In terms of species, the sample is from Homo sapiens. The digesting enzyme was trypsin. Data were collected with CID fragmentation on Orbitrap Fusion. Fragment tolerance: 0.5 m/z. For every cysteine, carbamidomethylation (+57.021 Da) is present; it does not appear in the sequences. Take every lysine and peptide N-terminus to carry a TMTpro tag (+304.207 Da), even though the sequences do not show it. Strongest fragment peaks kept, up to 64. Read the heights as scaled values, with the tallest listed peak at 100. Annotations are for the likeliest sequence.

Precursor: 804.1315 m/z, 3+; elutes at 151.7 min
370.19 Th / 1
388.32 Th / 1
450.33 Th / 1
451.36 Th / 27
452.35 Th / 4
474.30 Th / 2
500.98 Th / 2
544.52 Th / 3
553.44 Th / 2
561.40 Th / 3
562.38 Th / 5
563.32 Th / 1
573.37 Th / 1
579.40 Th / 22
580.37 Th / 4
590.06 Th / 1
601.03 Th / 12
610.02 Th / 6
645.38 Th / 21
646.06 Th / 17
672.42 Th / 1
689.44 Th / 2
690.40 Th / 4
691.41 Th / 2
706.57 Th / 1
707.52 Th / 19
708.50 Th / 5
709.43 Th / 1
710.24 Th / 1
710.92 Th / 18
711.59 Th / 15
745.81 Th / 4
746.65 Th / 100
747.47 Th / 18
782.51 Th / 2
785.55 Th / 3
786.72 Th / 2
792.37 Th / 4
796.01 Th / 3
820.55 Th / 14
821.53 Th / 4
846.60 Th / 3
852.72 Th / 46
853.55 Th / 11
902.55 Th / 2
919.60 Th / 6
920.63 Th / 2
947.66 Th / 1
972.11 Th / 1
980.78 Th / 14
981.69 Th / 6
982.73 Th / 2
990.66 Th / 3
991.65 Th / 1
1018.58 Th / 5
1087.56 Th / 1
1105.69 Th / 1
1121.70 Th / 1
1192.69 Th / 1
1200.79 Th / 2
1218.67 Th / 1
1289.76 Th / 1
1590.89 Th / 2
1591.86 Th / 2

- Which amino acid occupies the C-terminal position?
  Lysine (K)

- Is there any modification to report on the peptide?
  Modifications to report: none.

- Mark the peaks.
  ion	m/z
y1	451.36
y2	579.40
y3	707.52
y4	820.55
y5	919.60
y6	990.66
y8	1192.69
b5	846.60
b7	1018.58
b9	1218.67
b9 2+	610.02
b10	1289.76
b10 2+	645.38
b11 2+	710.92
b12 2+	746.65
b13	1590.89
b13 2+	796.01
b14 2+	852.72
b16 2+	980.78
y2-NH3	562.38
y3-NH3	690.40
b8-H2O 2+	544.52
b9-H2O 2+	601.03
y1 isotope	452.35
y2-NH3 isotope	563.32
y2 isotope	580.37
y3-NH3 isotope	691.41
y3 isotope	708.50
y4 isotope	821.53
y5 isotope	920.63
y6 isotope	991.65
b13 isotope	1591.86

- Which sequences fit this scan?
  ALEDITASIAMAVIQQK
Reliability: very strong
Lower-ranked matches: none found

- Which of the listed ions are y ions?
  y1, y2, y3, y4, y5, y6 and y8.

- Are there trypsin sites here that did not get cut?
  No.